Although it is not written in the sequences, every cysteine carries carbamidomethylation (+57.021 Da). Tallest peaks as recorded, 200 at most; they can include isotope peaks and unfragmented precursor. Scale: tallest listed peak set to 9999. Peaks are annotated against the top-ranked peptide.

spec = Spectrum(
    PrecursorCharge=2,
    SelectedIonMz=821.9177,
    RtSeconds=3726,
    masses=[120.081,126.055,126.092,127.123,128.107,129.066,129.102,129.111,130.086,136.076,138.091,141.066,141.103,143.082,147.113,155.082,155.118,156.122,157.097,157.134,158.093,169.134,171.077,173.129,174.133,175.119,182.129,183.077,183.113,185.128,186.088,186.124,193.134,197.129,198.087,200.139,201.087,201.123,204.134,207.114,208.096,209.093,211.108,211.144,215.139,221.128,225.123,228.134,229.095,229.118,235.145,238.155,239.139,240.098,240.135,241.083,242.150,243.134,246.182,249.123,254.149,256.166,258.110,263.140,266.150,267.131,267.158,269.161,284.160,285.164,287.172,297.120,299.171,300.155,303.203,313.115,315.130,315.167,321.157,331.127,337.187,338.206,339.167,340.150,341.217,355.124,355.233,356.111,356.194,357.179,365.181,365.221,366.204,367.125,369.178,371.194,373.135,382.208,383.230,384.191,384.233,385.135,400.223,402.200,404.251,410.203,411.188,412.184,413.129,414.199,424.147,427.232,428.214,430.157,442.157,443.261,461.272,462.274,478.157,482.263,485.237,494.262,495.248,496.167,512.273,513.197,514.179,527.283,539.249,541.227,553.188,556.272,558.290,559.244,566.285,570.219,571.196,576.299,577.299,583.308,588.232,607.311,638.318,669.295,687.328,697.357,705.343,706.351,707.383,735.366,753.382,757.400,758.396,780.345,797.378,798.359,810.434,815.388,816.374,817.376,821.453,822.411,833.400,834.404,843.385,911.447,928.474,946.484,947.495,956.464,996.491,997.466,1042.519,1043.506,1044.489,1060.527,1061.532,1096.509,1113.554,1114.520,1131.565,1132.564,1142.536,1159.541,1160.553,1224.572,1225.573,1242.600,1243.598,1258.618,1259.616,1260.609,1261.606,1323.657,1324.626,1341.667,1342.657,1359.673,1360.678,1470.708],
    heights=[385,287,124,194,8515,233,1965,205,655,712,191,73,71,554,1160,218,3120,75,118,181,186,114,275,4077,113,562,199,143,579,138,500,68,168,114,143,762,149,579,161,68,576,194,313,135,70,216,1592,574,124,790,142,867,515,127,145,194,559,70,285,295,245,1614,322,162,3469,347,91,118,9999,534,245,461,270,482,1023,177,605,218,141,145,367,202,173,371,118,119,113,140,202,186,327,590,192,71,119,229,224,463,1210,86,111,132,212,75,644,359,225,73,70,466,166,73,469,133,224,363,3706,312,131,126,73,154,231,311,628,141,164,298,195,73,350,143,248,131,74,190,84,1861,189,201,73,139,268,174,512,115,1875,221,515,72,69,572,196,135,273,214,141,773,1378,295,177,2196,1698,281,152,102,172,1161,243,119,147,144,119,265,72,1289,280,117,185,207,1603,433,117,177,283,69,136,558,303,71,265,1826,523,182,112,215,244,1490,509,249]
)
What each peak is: 147.113 (y1+); 246.182 (y2+); 303.203 (y3+); 404.251 (y4+); 461.272 (y5+); 576.299 (y6+); 705.343 (y7+); 833.400 (y8+); 946.484 (y9+); 1060.527 (y10+); 1131.565 (y11+); 566.285 (y11++); 1260.609 (y12+); 1359.673 (y13+); 284.160 (b2+); 383.230 (b3+); 512.273 (b4+); 583.308 (b5+); 697.357 (b6+); 810.434 (b7+); 129.102 (y1-H2O+); 130.086 (y1-NH3+); 443.261 (y5-H2O+); 558.290 (y6-H2O+); 687.328 (y7-H2O+); 815.388 (y8-H2O+); 816.374 (y8-NH3+); 928.474 (y9-H2O+); 1042.519 (y10-H2O+); 1043.506 (y10-NH3+); 1113.554 (y11-H2O+); 1242.600 (y12-H2O+); 1341.667 (y13-H2O+); 1342.657 (y13-NH3+); 1470.708 (y14-NH3+); 735.366 (y14-H2O++); 266.150 (b2-H2O+); 267.131 (b2-NH3+); 365.221 (b3-H2O+); 366.204 (b3-NH3+); 494.262 (b4-H2O+); 495.248 (b4-NH3+); 128.107 (a1+); 256.166 (a2+); 355.233 (a3+); 157.097 (int. GV); 158.093 (int. AN-CO); 183.077 (int. EA-H2O); 186.088 (int. AN); 200.139 (int. QV-CO); 201.087 (int. EA); 201.123 (int. VE-CO); 211.108 (int. VE-H2O); 228.134 (int. QV); 229.118 (int. VE); 240.098 (int. QE-H2O); 242.150 (int. IQ); 258.110 (int. QE); 297.120 (int. EAN-H2O); 299.171 (int. ANI); 300.155 (int. VEA); 315.130 (int. EAN); 315.167 (int. GTGV); 331.127 (int. DGTG); 339.167 (int. QVE-H2O); 355.124 (int. QED-H2O); 356.194 (int. NIQ); 357.179 (int. QVE); 371.194 (int. IQE); 373.135 (int. QED); 414.199 (int. VEAN); 427.232 (int. ANIQ); 428.214 (int. QVEA); 430.157 (int. QEDG); 485.237 (int. NIQE); 129.111 (a1+ iso1); 285.164 (b2+ iso1); 384.233 (b3+ iso1); 462.274 (y5+ iso1); 577.299 (y6+ iso1); 706.351 (y7+ iso1); 817.376 (y8-NH3+ iso1); 834.404 (y8+ iso1); 947.495 (y9+ iso1); 1061.532 (y10+ iso1); 1132.564 (y11+ iso1); 1243.598 (y12-H2O+ iso1); 1261.606 (y12+ iso1); 1360.678 (y13+ iso1)
Sequences that fit:
- [Acetyl]-LQVEANIQEDGTGVK [0.60]
Neutral mass: 1641.821 Da

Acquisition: The peptides come from proteins digested with trypsin. Measurements were performed with Q Exactive as the instrument.